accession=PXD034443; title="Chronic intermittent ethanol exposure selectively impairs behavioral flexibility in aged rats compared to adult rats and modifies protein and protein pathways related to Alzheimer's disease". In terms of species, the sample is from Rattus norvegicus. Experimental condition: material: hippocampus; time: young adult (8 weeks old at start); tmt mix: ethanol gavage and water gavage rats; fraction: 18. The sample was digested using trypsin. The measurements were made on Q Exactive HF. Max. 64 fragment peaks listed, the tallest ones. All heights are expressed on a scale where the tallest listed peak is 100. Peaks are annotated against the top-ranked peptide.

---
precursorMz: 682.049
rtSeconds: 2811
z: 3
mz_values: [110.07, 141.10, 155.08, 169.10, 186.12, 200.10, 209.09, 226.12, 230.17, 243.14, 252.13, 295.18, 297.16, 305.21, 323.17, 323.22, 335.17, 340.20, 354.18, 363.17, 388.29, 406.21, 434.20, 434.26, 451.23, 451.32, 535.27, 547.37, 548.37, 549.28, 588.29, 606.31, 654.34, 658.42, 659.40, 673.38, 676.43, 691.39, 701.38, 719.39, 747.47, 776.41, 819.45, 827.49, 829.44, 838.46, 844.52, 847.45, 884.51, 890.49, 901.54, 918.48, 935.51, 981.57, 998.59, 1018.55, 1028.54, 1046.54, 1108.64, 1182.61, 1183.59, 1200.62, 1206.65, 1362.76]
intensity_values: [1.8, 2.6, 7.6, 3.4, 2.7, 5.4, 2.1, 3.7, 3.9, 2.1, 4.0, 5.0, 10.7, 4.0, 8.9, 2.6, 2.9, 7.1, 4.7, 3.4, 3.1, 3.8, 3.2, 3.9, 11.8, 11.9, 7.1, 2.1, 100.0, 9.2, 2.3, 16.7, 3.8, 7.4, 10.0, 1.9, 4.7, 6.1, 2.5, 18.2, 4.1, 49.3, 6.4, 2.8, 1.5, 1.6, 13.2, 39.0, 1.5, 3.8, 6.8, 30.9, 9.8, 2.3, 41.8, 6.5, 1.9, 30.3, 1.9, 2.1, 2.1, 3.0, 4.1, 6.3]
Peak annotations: 548.37 is y2, 776.41 is b5, 998.59 is y7, 847.45 is b6, 918.48 is b7, 1046.54 is b8, 719.39 is b4, 606.31 is b3, 844.52 is y5, 451.32 is y1, 451.23 is int(PGPAQ), 297.16 is int(AQP), 659.40 is y3-17, 549.28 is b2, 323.17 is int(PGPA), 155.08 is int(PG), 658.42 is y3-18, 901.54 is y6, 1018.55 is a8, 819.45 is a6, 691.39 is a4, 200.10 is int(AQ), 676.43 is y3, 354.18 is int(AQPG), 747.47 is y4, 305.21 is intact tag, 252.13 is int(PGP), 434.26 is b1, 890.49 is a7, 226.12 is int(QP), 169.10 is int(PA), 1200.62 is b10, 827.49 is y5-17, 141.10 is int(PA-28), 701.38 is b4-18, 588.29 is b3-18, 981.57 is y7-17, 1182.61 is b10-18, 1183.59 is b10-17, 1028.54 is b8-18, 829.44 is b6-18, 884.51 is y6-17
Best match: (tmtpro)-EN(deam)GLGAAQPGPAQPK(tmtpro) - near certain, 99%
Modifications: a TMTpro tag on the N-terminus, deamidation on N2 and a TMTpro tag on K15
Molecular formula: C77[13C]14H148N20[15N]4O28
Intensity explained: 86%
Bond coverage: 14 of 14
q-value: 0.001
Measured neutral mass: 2043.125 Da
Order taken from the database: none